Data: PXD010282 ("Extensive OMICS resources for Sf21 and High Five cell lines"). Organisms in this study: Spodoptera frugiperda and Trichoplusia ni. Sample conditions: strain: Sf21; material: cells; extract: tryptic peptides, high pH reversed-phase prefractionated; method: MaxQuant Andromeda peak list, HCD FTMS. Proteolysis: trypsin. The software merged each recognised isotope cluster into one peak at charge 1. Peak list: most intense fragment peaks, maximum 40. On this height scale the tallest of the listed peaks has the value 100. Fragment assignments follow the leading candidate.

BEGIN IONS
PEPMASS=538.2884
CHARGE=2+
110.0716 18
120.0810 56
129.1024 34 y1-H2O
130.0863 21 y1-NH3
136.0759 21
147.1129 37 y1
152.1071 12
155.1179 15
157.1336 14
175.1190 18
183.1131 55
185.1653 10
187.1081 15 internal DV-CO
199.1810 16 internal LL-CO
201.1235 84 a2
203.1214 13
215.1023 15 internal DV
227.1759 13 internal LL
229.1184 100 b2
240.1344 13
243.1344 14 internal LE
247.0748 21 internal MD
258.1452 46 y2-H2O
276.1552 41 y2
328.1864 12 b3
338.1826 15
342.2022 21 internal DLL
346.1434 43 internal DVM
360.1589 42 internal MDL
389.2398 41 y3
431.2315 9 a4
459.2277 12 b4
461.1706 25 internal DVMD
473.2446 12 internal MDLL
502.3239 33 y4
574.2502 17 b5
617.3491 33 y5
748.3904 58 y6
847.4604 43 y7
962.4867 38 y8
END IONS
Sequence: LDVMDLLEK
Confidence: 99%
Formula: C47H82N10O16S
Precursor error: -0.8 ppm
Residues whose order the peaks leave open: none